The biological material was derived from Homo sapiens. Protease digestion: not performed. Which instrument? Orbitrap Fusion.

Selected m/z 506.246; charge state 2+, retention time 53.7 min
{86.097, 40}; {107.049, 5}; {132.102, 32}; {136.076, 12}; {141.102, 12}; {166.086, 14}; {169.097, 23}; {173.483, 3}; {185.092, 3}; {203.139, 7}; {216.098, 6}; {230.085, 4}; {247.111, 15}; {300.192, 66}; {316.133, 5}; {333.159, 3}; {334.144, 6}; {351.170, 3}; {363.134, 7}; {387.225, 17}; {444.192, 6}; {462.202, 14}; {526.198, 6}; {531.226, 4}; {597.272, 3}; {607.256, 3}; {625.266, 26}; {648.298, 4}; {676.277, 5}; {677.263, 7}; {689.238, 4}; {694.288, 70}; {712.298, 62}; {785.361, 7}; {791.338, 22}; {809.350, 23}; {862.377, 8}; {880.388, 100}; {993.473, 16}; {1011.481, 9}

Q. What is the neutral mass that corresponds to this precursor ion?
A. It comes to 1010.477 Da, via (m/z − 1.00728) × 2.

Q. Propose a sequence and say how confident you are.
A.
  VM[Oxidation]SQYSPAI | confident

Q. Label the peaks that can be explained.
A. 880.39 is b8, 694.29 is b6-H2O, 300.19 is y3, 712.30 is b6, 86.10 is L/I immonium, 132.10 is y1, 625.27 is b5, 809.35 is b7, 169.10 is internal PA, 791.34 is b7-H2O, 387.23 is y4, 247.11 is b2, 462.20 is b4, 141.10 is internal PA-CO, 136.08 is Y immonium, 1011.48 is precursor, 862.38 is b8-H2O, 203.14 is y2, 363.13 is internal M[Oxidation]SQ, 444.19 is b4-H2O, 526.20 is internal M[Oxidation]SQY, 334.14 is b3, 216.10 is internal SQ, 316.13 is b3-H2O, 648.30 is b6-CH4SO, 185.09 is internal SP, 597.27 is a5, 607.26 is b5-H2O

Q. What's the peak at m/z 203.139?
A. The peak at m/z 203.139 is assigned to y2, which represents the last 2 residues (AI), charge 1+.